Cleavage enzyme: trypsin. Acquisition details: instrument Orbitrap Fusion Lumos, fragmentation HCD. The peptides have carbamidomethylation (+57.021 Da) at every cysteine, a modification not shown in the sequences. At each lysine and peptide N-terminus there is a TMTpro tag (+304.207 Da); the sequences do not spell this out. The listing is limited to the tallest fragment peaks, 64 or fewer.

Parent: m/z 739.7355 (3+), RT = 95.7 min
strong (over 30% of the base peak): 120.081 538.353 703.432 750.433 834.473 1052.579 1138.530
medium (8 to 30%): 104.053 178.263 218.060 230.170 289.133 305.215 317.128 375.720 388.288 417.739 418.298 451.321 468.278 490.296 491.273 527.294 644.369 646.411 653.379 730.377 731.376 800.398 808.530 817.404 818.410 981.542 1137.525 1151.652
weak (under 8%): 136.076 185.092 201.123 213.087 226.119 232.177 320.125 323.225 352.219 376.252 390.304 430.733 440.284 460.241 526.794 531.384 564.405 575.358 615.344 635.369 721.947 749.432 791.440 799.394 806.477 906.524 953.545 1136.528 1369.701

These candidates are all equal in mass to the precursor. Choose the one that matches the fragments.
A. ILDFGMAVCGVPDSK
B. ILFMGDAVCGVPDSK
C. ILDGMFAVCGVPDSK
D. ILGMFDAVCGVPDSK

C = ILDGMFAVCGVPDSK. Looking at matched b and y ions, we get 12 for A, 11 for B, 14 for C and 11 for D.

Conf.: 99%
Fragment ions: imm. M 104.053; imm. F 120.081; internal PD-CO 185.092; internal PD 213.087; internal CG 218.060; tag ion 305.215; internal VCG 317.128; y4++ 375.720; a1 390.304; b1 418.298; y1 451.321; b2 531.384; y2 538.353; y3-H2O 635.369; b3 646.411; y3 653.379; b4 703.432; y4 750.433; a5 806.477; b5 834.473; y6 906.524; a6 953.545; b6 981.542; b7 1052.579; b8 1151.652